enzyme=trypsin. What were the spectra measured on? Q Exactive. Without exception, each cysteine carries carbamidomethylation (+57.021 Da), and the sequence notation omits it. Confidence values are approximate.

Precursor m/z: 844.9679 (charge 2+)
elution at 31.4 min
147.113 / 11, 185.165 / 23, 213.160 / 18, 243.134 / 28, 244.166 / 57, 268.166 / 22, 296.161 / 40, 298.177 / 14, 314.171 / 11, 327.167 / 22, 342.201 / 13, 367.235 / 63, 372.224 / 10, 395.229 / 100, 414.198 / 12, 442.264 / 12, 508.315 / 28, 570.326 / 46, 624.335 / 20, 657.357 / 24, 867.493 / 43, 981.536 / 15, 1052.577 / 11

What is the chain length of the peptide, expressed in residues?
Number of residues: 17.

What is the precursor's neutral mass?
The calculation (m/z − 1.00728) × 2 returns 1687.921 Da.

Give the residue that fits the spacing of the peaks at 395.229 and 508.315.
The gap is 113.086, which matches leucine or isoleucine (L/I), residue mass 113.084.

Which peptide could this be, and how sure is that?
1) [Gln->pyro-Glu]-QAIVLEANPLSPTGAPK (0.99)

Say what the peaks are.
{"147.113": "y1", "185.165": "internal IV-CO", "213.160": "internal IV", "243.134": "internal LE", "244.166": "y2", "268.166": "a3", "296.161": "b3", "298.177": "y3-NH3", "314.171": "internal LEA", "327.167": "internal PTGA", "342.201": "internal VLE", "367.235": "a4", "372.224": "y4", "395.229": "b4", "508.315": "b5", "570.326": "y6", "657.357": "y7", "867.493": "y9", "981.536": "y10", "1052.577": "y11"}

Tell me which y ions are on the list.
y1, y2, y4, y6, y7, y9, y10 and y11.

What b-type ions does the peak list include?
b3, b4 and b5.

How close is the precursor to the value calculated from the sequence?
The error is +4.0 ppm, given a calculated m/z of 844.9645.

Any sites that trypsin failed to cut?
Missed cleavages: none.